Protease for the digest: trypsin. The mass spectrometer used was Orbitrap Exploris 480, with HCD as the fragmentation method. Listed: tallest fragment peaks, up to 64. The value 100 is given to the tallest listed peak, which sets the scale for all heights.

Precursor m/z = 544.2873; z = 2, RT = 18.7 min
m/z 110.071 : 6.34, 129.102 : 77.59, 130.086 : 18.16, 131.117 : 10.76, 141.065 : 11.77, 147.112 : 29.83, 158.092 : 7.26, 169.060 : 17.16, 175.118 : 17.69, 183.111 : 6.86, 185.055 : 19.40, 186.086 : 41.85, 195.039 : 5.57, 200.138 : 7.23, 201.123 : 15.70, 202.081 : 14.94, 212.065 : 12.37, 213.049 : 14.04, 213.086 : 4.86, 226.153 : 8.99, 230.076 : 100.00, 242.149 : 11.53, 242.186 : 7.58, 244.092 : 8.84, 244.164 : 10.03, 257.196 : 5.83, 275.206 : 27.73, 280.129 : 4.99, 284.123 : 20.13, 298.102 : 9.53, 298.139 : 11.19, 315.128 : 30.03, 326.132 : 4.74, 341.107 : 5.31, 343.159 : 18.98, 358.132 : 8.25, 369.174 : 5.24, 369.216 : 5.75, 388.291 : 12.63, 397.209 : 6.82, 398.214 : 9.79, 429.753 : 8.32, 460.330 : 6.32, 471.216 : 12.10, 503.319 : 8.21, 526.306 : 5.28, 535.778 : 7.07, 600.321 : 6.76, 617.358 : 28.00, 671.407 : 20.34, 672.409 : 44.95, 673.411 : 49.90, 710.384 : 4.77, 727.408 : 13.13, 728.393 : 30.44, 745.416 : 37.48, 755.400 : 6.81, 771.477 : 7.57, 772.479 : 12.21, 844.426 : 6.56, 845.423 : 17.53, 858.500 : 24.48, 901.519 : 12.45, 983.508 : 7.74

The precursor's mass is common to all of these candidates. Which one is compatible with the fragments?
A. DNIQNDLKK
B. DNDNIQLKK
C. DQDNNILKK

DNIQNDLKK, labeled A. Matched b and y fragment ions: 11 for A, 6 for B and 4 for C.

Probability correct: 99%
Peak labels: 230.08 b2, 129.10 y1-H2O, 745.42 y6, 728.39 y6-NH3, 147.11 y1, 617.36 y5, 275.21 y2, 858.50 y7, 343.16 b3, 130.09 y1-NH3, 202.08 a2, 213.05 b2-NH3, 727.41 y6-H2O, 388.29 y3, 212.07 b2-H2O, 471.22 b4, 242.15 int(IQ), 429.75 y7^2, 358.13 int(QND), 503.32 y4, 242.19 int(LK), 535.78 precursor-NH3^2, 257.20 y2-H2O, 326.13 b3-NH3